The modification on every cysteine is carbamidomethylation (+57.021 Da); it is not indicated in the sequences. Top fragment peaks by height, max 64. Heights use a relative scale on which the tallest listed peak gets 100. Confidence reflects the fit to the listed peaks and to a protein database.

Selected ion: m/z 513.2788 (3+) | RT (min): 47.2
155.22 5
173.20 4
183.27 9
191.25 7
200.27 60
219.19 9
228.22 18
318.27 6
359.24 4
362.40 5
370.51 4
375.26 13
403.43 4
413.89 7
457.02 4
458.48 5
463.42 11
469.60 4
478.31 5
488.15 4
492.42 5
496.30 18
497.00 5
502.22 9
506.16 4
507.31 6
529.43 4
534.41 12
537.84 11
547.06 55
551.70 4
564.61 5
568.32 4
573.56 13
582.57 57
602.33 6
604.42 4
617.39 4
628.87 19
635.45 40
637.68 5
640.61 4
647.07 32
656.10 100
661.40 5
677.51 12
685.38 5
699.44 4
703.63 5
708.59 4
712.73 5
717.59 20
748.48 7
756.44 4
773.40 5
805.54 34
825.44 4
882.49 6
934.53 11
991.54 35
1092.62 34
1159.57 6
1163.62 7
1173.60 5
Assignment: NLFATGEGITATSKK
P(correct): 99%
Also possible: -
PTMs: none
Elemental formula: C67H112N18O23
Theoretical neutral mass: 1536.8148 Da
Precursor mass error: -0.1 ppm
Cleavages seen: 11 of 14
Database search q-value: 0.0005
Protein: Myomesin-1 isoform X1 (MYOM1, A0ABM5GB75)
Species: Pogona vitticeps
Precursor neutral mass: 1536.815 Da
Residues the ladder does not order: N1-L2, S13-K15
Fragment assignments:
| m/z | ion |
|---|---|
| 362.40 | y3 |
| 463.42 | y4 |
| 534.41 | y5 |
| 635.45 | y6 |
| 318.27 | y6^2 |
| 748.48 | y7 |
| 805.54 | y8 |
| 403.43 | y8^2 |
| 934.53 | y9 |
| 991.54 | y10 |
| 496.30 | y10^2 |
| 1092.62 | y11 |
| 547.06 | y11^2 |
| 1163.62 | y12 |
| 582.57 | y12^2 |
| 656.10 | y13^2 |
| 228.22 | b2 |
| 375.26 | b3 |
| 604.42 | b6 |
| 617.39 | y6-H2O |
| 537.84 | y11-H2O^2 |
| 573.56 | y12-H2O^2 |
| 647.07 | y13-H2O^2 |
| 773.40 | b8-NH3 |
| 1159.57 | b12-NH3 |
| 200.27 | a2 |

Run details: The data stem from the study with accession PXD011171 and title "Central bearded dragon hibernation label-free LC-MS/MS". Source organism: Pogona vitticeps. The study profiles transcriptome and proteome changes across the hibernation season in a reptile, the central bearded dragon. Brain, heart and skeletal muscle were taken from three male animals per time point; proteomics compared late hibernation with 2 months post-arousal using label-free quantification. Protease for the digest: trypsin. Spectrometer: Orbitrap Fusion Lumos. Fragment m/z values are accurate only to about 0.5.